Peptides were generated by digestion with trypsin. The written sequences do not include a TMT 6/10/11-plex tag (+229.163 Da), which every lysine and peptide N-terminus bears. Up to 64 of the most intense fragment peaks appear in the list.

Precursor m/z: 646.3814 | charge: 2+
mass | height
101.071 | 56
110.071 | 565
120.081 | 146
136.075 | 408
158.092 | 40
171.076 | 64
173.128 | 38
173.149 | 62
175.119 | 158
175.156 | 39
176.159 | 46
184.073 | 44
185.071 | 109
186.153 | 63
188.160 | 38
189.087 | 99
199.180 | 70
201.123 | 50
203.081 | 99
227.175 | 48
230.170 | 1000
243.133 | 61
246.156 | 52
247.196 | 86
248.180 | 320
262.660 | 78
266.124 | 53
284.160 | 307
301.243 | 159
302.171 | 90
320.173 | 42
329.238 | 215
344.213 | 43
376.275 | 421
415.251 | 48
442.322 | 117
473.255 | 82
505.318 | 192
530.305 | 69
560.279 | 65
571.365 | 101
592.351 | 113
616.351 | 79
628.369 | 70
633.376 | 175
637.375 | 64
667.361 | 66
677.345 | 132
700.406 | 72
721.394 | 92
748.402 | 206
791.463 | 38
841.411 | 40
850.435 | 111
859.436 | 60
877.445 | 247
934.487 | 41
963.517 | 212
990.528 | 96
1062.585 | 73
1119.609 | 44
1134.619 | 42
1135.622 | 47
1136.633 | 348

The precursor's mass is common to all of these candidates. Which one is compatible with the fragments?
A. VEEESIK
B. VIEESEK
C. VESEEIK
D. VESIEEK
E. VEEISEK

B, sequence VIEESEK. Matched b and y fragment ions: 3 for A, 10 for B, 3 for C, 4 for D and 6 for E.

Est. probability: 0.99
Interpreted peaks:
ion	m/z
intact tag	230.170
a1	301.243
b1	329.238
y1	376.275
b2	442.322
y6-H2O²⁺	473.255
y2	505.318
b3	571.365
y3	592.351
p-H2O²⁺	637.375
b4	700.406
y4	721.394
y5	850.435
y6	963.517